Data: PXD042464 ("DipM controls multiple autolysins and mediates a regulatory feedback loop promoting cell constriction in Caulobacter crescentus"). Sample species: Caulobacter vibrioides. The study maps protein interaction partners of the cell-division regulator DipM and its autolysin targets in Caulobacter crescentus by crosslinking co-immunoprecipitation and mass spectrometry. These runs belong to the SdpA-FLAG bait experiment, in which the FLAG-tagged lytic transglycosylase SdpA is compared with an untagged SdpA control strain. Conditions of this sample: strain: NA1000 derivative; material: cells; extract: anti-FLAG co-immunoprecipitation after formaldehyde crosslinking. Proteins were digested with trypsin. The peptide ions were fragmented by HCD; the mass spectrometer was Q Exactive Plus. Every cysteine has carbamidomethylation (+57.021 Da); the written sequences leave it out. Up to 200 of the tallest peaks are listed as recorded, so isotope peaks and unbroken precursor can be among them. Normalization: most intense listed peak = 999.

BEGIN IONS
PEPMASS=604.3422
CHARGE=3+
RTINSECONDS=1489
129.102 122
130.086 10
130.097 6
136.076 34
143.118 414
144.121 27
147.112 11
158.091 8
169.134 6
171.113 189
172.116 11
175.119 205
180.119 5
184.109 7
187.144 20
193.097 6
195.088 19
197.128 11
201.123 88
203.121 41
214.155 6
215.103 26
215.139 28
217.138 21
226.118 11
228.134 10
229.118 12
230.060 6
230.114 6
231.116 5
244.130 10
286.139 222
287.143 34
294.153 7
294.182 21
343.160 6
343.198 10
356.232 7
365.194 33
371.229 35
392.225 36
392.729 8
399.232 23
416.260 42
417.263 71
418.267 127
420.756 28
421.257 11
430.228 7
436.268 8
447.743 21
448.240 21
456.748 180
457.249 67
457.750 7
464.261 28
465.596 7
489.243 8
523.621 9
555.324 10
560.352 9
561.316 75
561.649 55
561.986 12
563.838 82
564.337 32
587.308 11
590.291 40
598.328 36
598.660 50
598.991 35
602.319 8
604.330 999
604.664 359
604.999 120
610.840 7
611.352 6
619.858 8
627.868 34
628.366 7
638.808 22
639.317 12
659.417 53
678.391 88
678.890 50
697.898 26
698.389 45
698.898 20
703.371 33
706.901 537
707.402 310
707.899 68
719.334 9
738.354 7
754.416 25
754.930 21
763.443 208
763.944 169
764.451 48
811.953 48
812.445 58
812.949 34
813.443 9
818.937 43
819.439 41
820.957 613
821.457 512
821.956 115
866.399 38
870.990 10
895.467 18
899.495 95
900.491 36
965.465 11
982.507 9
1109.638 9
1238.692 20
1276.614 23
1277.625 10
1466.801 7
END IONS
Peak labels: y1 175.12, y5 560.35, y6 659.42, y10^2 563.84, y11^2 627.87, y12^2 678.39, y13^2 706.90, y14^2 763.44, y15^2 820.96, b2 171.11, b3 286.14, y1-17 158.09, y10-17 1109.64, y10-17^2 555.32, y13-18^2 697.90, y13-17^2 698.39, y14-17^2 754.93, y15-18^2 811.95, y15-17^2 812.45, a2 143.12, int. PV-28 169.13, int. PV 197.13, int. LS 201.12, int. VD 215.10, int. QP 226.12, int. DI 229.12, int. TQ 230.11, a2 13C 144.12, b2 13C 172.12, b3 13C 287.14, y10^2 13C 564.34, y11^2 13C 628.37, y12^2 13C 678.89, y13^2 13C 707.40, y13^2 13C2 707.90, y14^2 13C 763.94, y14^2 13C2 764.45, y15-17^2 13C 812.95, y15^2 13C 821.46, y15^2 13C2 821.96
What it could be: {"AVDIGTQPVRDVGLSKR": "99%"}
Molecular formula: C77H135N25O25
Monoisotopic mass: 1810.0061 Da
Precursor error: -0.7 ppm
Protein's organism: Caulobacter vibrioides
Measured neutral mass: 1810.005 Da
Further peaks fit a co-eluting peptide: EIRLERDPVITQADR/3 at m/z 604.33, with b3 399.23, y4 489.24, y5 590.29, y6 703.37, y8 899.50